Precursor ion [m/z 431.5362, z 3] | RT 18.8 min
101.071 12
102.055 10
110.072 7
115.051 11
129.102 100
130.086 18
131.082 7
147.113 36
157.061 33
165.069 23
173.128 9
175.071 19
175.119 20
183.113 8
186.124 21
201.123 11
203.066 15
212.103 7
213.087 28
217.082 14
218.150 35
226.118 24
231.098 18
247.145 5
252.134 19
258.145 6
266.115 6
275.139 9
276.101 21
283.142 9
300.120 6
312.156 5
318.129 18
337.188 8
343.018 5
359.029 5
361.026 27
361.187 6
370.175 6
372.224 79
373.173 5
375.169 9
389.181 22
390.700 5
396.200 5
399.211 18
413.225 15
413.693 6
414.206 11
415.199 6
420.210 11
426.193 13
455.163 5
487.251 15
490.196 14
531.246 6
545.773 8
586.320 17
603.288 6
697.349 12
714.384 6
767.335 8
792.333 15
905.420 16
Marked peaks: {"y1": 147.113, "y2": 218.150, "y4": 420.210, "y7": 792.333, "y8": 905.420, "y10^2": 545.773, "y11^2": 603.288, "b2": 203.066, "b7^2": 373.173, "y1-18": 129.102, "y1-17": 130.086, "y2-17": 201.123, "y5-17": 531.246, "b4-18": 370.175, "a2": 175.071, "imm(Q)": 101.071, "imm(E)": 102.055}
Peptide candidates:
1) SDGKIS[Formyl]EQSDAK, fairly high
Elemental formula: C51H85N15O24
Intensity explained: 34%
Bond coverage: 8 of 11
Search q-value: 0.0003
Protein: ATP synthase F(1) complex subunit alpha, mitochondrial (Atp5f1a, Q03265)
Neutral mass: 1291.587 Da
Order not shown by the fragments: G3-K4, S6-E7, S9-D10

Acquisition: Taxon: Mus musculus. The sample: genotype: wild type; material: heart; extract: integral membrane fraction (carbonate-extracted); time: adult. The protease used was trypsin.